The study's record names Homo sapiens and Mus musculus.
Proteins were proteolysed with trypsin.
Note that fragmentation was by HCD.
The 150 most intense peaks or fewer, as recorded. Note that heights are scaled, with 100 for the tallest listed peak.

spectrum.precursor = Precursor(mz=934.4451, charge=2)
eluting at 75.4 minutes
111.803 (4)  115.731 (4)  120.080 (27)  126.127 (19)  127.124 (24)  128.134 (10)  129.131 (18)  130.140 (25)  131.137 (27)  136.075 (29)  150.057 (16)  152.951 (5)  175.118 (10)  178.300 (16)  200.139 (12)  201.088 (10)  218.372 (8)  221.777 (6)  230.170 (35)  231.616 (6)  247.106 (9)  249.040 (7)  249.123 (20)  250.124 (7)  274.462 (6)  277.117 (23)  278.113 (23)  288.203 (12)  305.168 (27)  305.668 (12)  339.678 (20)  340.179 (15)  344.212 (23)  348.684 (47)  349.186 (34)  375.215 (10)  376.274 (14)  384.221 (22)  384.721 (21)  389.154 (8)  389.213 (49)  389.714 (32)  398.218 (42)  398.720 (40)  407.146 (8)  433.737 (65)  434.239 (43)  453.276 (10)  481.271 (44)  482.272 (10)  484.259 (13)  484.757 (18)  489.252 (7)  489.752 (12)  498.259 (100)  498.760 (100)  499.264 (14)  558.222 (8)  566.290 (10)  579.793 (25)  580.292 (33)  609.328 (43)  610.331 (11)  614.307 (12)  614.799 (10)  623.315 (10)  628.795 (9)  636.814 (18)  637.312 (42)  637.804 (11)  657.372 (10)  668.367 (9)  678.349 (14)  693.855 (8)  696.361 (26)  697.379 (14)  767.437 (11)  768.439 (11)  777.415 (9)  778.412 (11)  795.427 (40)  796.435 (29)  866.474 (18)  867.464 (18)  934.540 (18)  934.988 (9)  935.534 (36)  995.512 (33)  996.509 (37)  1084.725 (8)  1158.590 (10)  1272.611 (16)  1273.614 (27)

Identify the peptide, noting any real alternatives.
(+229.16)-NHQSVAEYNIFEGM
Certainty: 99%
Could also be: none found

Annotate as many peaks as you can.
150.057 -> y1 | 344.212 -> b1 | 481.271 -> b2 | 609.328 -> b3 | 696.361 -> b4 | 795.427 -> b5 | 866.474 -> b6 | 995.512 -> b7 | 498.259 -> b7++ | 1158.590 -> b8 | 579.793 -> b8++ | 1272.611 -> b9 | 636.814 -> b9++ | 678.349 -> b4-H2O | 777.415 -> b5-H2O | 778.412 -> b5-NH3 | 489.252 -> b7-H2O++ | 489.752 -> b7-NH3++ | 453.276 -> a2 | 668.367 -> a4 | 767.437 -> a5 | 120.080 -> F immonium | 136.075 -> Y immonium | 230.170 -> intact tag | 126.127 -> tag reporter | 127.124 -> tag reporter | 128.134 -> tag reporter | 129.131 -> tag reporter | 130.140 -> tag reporter | 131.137 -> tag reporter | 482.272 -> b2 iso1 | 498.760 -> b7++ iso1 | 499.264 -> b7++ iso2 | 580.292 -> b8++ iso1 | 610.331 -> b3 iso1 | 768.439 -> a5 iso1 | 796.435 -> b5 iso1 | 996.509 -> b7 iso1

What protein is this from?
Dihydropyrimidinase-related protein 3 (Dpysl3, Q62188, Mus musculus), residues 424 to 437.

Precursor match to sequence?
The error is -0.9 ppm relative to the theoretical m/z of 934.4459.

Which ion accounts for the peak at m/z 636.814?
That's b9++ at m/z 636.814, in other words the first 9 residues (NHQSVAEYN), charge 2+.

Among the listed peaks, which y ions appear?
y1.